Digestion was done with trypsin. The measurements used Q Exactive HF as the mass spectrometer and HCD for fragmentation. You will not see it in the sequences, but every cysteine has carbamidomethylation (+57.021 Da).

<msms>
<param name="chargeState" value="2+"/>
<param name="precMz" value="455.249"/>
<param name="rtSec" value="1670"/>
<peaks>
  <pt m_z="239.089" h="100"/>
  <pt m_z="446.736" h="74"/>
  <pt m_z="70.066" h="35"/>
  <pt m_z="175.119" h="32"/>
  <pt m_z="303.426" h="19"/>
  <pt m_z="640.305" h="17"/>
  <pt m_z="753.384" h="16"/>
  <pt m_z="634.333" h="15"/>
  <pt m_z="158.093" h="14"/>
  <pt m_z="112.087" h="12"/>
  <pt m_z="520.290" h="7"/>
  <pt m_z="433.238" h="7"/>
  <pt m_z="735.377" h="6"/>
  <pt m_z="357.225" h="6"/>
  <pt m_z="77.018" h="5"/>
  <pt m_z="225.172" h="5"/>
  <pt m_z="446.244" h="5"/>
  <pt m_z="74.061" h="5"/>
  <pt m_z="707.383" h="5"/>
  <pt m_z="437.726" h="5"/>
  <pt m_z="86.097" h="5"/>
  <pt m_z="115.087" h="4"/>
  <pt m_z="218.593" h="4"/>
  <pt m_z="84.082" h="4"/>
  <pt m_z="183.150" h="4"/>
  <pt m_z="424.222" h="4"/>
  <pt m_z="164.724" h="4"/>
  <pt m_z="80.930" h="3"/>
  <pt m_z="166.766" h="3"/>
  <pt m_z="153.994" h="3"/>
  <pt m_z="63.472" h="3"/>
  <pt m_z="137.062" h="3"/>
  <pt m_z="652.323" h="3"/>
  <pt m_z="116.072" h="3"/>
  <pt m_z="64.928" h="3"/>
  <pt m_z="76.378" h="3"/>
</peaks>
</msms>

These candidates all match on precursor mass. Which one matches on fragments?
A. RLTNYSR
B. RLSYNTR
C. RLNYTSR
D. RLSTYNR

RLSYNTR (B).

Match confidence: 0.99
Peak assignments: {"y1": 175.119, "y5": 640.305, "y6": 753.384, "b3": 357.225, "b4": 520.290, "b5": 634.333, "b6": 735.377, "y1-NH3": 158.093, "a6": 707.383, "parent-H2O 2+": 446.244, "parent-NH3 2+": 446.736, "imm T": 74.061, "imm L/I": 86.097, "imm R-NH3": 112.087}